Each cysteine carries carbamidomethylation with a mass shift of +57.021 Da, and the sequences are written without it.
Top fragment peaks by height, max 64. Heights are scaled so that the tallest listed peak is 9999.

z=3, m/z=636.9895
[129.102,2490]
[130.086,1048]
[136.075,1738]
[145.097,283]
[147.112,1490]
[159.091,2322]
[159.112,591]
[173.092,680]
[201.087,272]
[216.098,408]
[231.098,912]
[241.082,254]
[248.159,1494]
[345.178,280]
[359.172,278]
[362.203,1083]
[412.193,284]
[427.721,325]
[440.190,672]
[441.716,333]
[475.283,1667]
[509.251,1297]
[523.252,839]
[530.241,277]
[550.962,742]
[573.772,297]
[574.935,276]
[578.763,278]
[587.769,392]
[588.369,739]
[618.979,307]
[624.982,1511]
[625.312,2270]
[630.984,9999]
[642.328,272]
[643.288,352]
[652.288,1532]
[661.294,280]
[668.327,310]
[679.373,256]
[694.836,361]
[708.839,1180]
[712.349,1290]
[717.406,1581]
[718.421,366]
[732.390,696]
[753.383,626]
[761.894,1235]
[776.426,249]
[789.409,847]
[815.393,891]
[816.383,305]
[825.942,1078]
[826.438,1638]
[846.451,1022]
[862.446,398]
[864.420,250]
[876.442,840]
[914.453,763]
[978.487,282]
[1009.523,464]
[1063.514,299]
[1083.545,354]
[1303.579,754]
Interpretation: EEKVREEYEEILNTK [0.99]
Formula: C82H133N21O31
Theoretical neutral mass: 1907.9476 Da
Bonds covered: 11 of 14
Taxon: Homo sapiens
Observed mass: 1907.947 Da
Labelled peaks: p-H2O(3+) = 630.984, y1-H2O = 129.102, y10-H2O(2+) = 625.312, immonium Y = 136.075, y4 = 475.283, y13(2+) 13C = 826.438, y6 = 717.406, b10-H2O(2+) = 652.288, y2 = 248.159, y1 = 147.112, y11(2+) = 712.349, y12(2+) = 761.894, b11-H2O(2+) = 708.839, y3 = 362.203, y13(2+) = 825.942, y1-NH3 = 130.086, y7 = 846.451, a2 = 231.098, b8-H2O(2+) = 523.252, b10-H2O = 1303.579, y13(3+) = 550.962, y5 = 588.369, y3-NH3(2+) = 173.092, b6-H2O = 753.383, y8 = 1009.523, internal NT = 216.098, b9-H2O(2+) = 587.769, b7-H2O(2+) = 441.716, b8 = 1063.514, y3-NH3 = 345.178, b10(2+) = 661.294, b2-H2O = 241.082

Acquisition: Material from Homo sapiens was analysed. The peptides result from digestion with trypsin. For these spectra the fragmentation method was HCD.